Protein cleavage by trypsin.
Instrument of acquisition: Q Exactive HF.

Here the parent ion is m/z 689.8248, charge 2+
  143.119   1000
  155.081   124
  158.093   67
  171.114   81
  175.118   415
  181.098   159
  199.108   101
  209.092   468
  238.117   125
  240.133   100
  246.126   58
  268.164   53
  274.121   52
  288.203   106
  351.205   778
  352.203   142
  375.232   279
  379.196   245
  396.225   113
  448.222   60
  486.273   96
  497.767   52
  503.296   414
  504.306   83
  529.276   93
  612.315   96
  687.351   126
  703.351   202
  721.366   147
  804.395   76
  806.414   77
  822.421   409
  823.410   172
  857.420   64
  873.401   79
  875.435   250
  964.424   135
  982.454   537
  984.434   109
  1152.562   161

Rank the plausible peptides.
EPGLC(cam)TW(diox)QSLR
ID confidence: 0.90
Alternative assignments: none in contention

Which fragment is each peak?
143.12 [internal GL-CO] | 155.08 [internal PG] | 158.09 [y1-NH3] | 171.11 [internal GL] | 175.12 [y1] | 199.11 [a2] | 209.09 [b2-H2O] | 268.16 [internal PGL] | 288.20 [y2] | 375.23 [y3] | 379.20 [b4-H2O] | 486.27 [y4-NH3] | 503.30 [y4] | 703.35 [y5-H2O] | 721.37 [y5] | 804.40 [y6-H2O] | 822.42 [y6] | 964.42 [y7-H2O] | 982.45 [y7] | 1152.56 [y9]

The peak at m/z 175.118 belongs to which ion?
Ion y1 is the peak at m/z 175.118: the last residue (R), charge 1+.

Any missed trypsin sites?
No missed sites.